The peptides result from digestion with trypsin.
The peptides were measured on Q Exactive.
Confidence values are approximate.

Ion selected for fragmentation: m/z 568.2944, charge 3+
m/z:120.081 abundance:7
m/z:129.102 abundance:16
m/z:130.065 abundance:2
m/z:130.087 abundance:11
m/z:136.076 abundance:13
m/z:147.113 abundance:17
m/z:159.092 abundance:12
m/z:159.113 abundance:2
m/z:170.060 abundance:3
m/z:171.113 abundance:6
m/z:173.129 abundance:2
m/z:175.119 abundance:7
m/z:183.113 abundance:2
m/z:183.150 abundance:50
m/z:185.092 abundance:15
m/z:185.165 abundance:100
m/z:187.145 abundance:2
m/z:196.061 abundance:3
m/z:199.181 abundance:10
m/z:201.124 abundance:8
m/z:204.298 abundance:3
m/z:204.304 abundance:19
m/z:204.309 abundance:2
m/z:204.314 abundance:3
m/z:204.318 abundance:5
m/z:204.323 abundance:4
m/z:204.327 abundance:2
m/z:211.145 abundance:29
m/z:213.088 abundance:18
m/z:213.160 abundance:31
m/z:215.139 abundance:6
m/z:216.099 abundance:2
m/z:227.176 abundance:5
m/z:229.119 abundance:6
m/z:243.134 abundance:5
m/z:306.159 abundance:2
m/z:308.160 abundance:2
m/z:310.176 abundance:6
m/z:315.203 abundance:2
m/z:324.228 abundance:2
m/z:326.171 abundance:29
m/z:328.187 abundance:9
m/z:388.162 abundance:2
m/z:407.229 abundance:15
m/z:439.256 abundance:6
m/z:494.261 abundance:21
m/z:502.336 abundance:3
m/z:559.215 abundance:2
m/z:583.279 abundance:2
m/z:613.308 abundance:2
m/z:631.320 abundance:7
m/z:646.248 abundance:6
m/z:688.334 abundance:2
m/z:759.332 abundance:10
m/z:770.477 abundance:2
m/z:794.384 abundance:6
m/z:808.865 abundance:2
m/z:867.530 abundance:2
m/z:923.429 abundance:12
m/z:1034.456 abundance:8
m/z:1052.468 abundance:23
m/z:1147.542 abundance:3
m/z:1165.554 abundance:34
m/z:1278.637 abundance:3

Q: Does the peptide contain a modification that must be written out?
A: None.

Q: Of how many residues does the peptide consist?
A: The peptide has 14 residues.

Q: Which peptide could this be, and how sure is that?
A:
- VLDPIIEEYHSPYK, very strong, 99%

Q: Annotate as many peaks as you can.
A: 185.165 a2, 183.150 int. PI-28, 1165.554 y9, 213.160 b2, 211.145 int. PI, 326.171 int. LDP, 1052.468 y8, 494.261 y4, 213.088 int. DP, 147.113 y1, 129.102 y1-18, 407.229 y3, 185.092 int. SP, 136.076 immonium Y, 923.429 y7, 130.087 y1-17, 199.181 int. II-28, 328.187 b3, 201.124 int. LD-28, 1034.456 y8-18, 631.320 y5, 310.176 y2, 794.384 y6, 439.256 int. LDPI, 229.119 int. LD, 215.139 int. IE-28, 227.176 int. II, 243.134 int. IE, 1278.637 y10, 1147.542 y9-18, 324.228 int. PII, 388.162 int. YHS, 583.279 y9(2+), 613.308 y5-18, 559.215 int. EEYH

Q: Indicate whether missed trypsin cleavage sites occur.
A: No missed sites.

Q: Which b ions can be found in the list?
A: b2 and b3.

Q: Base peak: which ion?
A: m/z 185.165 is due to a2, that is, the first 2 residues (VL), charge 1+, minus CO.

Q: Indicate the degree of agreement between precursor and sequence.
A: Calc. m/z 568.2944, error 0.0 ppm.